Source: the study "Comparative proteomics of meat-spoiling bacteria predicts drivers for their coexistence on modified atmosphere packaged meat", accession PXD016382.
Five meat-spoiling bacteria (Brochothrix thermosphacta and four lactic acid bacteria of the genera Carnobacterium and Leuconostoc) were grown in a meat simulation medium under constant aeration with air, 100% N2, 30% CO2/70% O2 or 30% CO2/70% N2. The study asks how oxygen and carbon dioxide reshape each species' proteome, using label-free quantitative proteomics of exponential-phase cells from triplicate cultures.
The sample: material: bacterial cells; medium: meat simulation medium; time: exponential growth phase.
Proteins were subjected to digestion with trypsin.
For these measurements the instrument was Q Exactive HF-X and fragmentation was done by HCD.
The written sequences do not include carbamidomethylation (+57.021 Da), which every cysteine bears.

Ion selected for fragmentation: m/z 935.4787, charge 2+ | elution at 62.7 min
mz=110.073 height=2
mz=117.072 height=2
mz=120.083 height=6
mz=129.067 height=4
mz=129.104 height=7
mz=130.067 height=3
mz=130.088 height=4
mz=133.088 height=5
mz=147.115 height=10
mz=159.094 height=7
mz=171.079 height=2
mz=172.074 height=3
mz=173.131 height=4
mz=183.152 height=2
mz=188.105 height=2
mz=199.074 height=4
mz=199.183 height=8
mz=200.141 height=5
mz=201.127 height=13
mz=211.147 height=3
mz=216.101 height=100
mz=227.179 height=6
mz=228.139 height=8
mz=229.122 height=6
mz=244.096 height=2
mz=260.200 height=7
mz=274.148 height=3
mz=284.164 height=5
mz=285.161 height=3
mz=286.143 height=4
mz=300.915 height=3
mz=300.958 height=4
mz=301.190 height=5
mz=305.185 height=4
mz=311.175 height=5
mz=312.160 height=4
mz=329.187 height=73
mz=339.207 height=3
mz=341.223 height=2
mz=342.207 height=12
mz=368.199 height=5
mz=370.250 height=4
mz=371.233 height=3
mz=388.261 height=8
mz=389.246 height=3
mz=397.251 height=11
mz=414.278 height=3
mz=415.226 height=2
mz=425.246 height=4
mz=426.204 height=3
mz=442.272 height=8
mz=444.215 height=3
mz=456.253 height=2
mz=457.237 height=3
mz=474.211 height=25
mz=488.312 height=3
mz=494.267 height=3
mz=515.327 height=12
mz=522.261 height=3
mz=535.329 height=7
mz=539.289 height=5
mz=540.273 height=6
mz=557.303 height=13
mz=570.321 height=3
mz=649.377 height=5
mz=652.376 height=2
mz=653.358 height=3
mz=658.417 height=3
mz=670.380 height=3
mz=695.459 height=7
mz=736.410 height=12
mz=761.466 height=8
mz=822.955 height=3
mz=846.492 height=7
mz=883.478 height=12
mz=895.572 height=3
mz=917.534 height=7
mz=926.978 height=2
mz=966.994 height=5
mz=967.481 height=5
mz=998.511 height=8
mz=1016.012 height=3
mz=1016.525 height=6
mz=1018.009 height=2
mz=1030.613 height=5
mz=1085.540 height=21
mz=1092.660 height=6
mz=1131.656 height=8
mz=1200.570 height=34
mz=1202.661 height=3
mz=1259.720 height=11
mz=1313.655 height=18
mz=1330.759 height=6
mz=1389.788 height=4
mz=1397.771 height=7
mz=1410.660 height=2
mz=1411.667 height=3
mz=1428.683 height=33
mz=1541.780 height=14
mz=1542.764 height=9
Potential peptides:
* TNLLDLDSDFSNFQLK [secure]
Precursor mass error: +14.6 ppm
Matched intensity: 66%
Backbone bonds with an ion: 14 of 15
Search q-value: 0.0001
Observed mass: 1868.943 Da
Order not fixed by the main ion series: T1-N2
Labelled peaks: 147.115 -> y1+ +K, 260.200 -> y2+ +L, 388.261 -> y3+ +Q, 535.329 -> y4+ +F, 649.377 -> y5+ +N, 736.410 -> y6+ +S, 883.478 -> y7+ +F, 998.511 -> y8+ +D, 1085.540 -> y9+ +S, 1200.570 -> y10+ +D, 1313.655 -> y11+ +L, 1428.683 -> y12+ +D, 1541.780 -> y13+ +L, 216.101 -> b2+ +TN, 329.187 -> b3+ +L, 442.272 -> b4+ +L, 557.303 -> b5+ +D, 670.380 -> b6+ +L, 129.104 -> y1-H2O+, 130.088 -> y1-NH3+, 370.250 -> y3-H2O+, 371.233 -> y3-NH3+, 1411.667 -> y12-NH3+, 199.074 -> b2-NH3+, 311.175 -> b3-H2O+, 312.160 -> b3-NH3+, 425.246 -> b4-NH3+, 539.289 -> b5-H2O+, 540.273 -> b5-NH3+, 652.376 -> b6-H2O+, 653.358 -> b6-NH3+, 188.105 -> a2+, 301.190 -> a3+, 414.278 -> a4+, 199.183 -> int. LL-CO, 200.141 -> int. NL-CO, 201.127 -> int. LD-CO, 227.179 -> int. LL, 228.139 -> int. NL, 229.122 -> int. LD, 341.223 -> int. NLL, 342.207 -> int. LLD, 456.253 -> int. NLLD, 457.237 -> int. LDLD, 120.083 -> F immonium